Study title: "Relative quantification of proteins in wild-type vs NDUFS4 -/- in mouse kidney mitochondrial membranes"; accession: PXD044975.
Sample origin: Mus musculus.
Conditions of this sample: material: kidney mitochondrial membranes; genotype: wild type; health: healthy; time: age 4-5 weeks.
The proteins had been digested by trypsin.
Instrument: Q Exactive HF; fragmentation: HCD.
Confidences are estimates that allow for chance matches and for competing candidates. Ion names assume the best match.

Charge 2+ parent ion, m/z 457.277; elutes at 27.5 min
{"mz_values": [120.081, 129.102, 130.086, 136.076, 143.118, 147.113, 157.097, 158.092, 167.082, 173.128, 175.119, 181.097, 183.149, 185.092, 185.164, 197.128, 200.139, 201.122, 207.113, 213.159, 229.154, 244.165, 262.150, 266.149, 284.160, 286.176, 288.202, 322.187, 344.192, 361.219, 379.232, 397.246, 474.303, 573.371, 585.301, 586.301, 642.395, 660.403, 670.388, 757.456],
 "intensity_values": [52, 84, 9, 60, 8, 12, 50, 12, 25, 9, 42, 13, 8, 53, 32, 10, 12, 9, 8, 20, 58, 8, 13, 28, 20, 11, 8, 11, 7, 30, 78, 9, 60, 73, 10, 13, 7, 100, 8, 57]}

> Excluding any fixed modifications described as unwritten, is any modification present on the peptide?
Nope.

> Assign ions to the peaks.
129.102 [a2] | 157.097 [b2] | 158.092 [y1-NH3] | 167.082 [int. PS-H2O] | 175.119 [y1] | 185.092 [int. PS] | 185.164 [int. VI-CO] | 197.128 [int. VP] | 213.159 [int. VI] | 262.150 [y2] | 266.149 [int. VPS-H2O] | 284.160 [int. VPS] | 344.192 [y3-NH3] | 361.219 [y3] | 379.232 [y7²⁺] | 397.246 [int. PSVI] | 474.303 [y4] | 573.371 [y5] | 642.395 [y6-H2O] | 660.403 [y6] | 757.456 [y7]

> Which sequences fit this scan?
GVPSVIVSR (confidence 0.99)

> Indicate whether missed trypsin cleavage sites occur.
Zero missed sites.

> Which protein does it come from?
Liver carboxylesterase 1 (Ces1, Q8VCC2), residues 425 to 433 (not unique: other genes encoding it, 3).

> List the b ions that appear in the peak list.
b2.

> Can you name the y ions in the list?
y1, y2, y3, y4, y5, y6 and y7.